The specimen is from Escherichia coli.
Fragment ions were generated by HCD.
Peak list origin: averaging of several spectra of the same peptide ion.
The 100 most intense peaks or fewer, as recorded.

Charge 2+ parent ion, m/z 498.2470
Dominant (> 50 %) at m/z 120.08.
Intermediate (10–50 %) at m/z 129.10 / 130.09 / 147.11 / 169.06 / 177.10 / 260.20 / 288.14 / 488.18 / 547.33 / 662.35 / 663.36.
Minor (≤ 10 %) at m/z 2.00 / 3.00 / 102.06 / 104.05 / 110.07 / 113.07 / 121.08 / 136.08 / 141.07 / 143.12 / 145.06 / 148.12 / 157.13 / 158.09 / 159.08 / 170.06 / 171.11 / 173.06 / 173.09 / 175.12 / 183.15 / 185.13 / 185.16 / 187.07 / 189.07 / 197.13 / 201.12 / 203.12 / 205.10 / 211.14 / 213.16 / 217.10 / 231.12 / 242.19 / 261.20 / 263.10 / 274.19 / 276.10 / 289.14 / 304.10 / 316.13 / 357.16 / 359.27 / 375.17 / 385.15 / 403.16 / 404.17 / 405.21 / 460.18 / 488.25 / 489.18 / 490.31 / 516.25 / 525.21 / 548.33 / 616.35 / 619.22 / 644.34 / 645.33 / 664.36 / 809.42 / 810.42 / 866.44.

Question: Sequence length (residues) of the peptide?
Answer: 9 residues.

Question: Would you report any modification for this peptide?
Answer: Yes, the following: deamidation on N4.

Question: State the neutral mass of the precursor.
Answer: 994.479 Da, i.e. (m/z − 1.00728) × 2.

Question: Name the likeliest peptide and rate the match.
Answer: EGFN[+0.9840]GMVIK
Est. probability: 0.99

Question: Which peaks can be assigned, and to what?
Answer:
102.06,a1
104.05,Imm-M
120.08,Imm-F
121.08,Imm-F isotope
129.10,y1-H2O
130.09,y1-NH3
145.06,internal-N[+0.9840]G-CO
147.11,y1
148.12,y1 isotope
159.08,a2
169.06,b2-H2O
170.06,b2-H2O isotope
173.06,internal-N[+0.9840]G
177.10,internal-GF-CO
185.16,internal-VI-CO
187.07,b2
189.07,internal-GM
203.12,internal-MV-CO
205.10,internal-GF
213.16,internal-VI
231.12,internal-MV
242.19,y2-H2O
260.20,y2
261.20,y2 isotope
263.10,internal-FN[+0.9840]
288.14,internal-GMV
289.14,internal-GMV isotope
304.10,internal-N[+0.9840]GM
316.13,b3-H2O
359.27,y3
403.16,internal-N[+0.9840]GMV
404.17,internal-N[+0.9840]GMV isotope
405.21,y7++
488.18,b5-H2O
489.18,b5-H2O isotope
490.31,y4
547.33,y5
548.33,y5 isotope
619.22,b6-H2O
645.33,y6-NH3
662.35,y6
663.36,y6 isotope
664.36,y6 2nd isotope
809.42,y7
810.42,y7 isotope
866.44,y8

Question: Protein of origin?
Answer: Serine transporter SdaC (sdaC, P0AAD6), residues 326 to 334.

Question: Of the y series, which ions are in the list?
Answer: y1, y2, y3, y4, y5, y6, y7 and y8.

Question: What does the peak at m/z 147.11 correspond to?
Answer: The peak at m/z 147.11 is assigned to y1, which represents the last residue (K), charge 1+.